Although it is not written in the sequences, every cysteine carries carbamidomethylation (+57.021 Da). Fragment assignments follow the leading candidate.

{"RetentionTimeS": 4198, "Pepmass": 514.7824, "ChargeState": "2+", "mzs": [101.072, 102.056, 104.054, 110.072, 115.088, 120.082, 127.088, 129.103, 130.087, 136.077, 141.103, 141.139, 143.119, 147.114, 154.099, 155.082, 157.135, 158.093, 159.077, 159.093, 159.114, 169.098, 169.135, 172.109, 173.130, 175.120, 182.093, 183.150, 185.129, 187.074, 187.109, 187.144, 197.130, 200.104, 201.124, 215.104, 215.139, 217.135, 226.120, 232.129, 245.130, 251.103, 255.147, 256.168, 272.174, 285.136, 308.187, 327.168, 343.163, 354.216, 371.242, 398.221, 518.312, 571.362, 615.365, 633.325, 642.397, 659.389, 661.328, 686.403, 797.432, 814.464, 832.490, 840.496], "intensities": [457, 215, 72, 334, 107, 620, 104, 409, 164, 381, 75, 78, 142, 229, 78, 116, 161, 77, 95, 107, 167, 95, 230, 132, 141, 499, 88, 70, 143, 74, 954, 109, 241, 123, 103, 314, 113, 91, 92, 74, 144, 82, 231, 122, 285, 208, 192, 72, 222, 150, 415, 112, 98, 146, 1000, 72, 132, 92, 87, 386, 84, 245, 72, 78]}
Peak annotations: 175.120 is y1 +R, 272.174 is y2 +P, 371.242 is y3 +V, 518.312 is y4 +F, 615.365 is y5 +P, 308.187 is y5^2, 686.403 is y6 +A, 814.464 is y7 +Q, 215.104 is b2 +DV, 343.163 is b3 +Q, 158.093 is y1-NH3, 255.147 is y2-NH3, 354.216 is y3-NH3, 797.432 is y7-NH3, 187.109 is a2, 141.103 is int AP-CO, 169.098 is int AP, 169.135 is int VP-CO, 172.109 is int QA-CO, 197.130 is int VP, 200.104 is int QA, 217.135 is int PF-CO, 245.130 is int PF, 101.072 is immonium Q, 120.082 is immonium F
Assignment: DVQAPFVPR - 99%
Modifications: none | Chemical formula: C47H73N13O13 | Calculated mass: 1027.5451 Da | Mass error: +5.0 ppm | Share of listed intensity explained: 58% | Cleavages seen: 7 of 8 | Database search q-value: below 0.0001 | Protein: Serine/threonine-protein kinase CBK1 (CBK1, Q5AP53) | Organism: Candida albicans | Neutral mass: 1027.550 Da

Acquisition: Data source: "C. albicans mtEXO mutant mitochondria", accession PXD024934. Species sampled: Candida albicans. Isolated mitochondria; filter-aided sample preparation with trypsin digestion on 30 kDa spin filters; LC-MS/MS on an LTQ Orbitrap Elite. The sample: material: isolated mitochondria; extract: FASP trypsin digest. Protease: trypsin. Fragment spectra were generated by HCD and measured on LTQ Orbitrap Elite.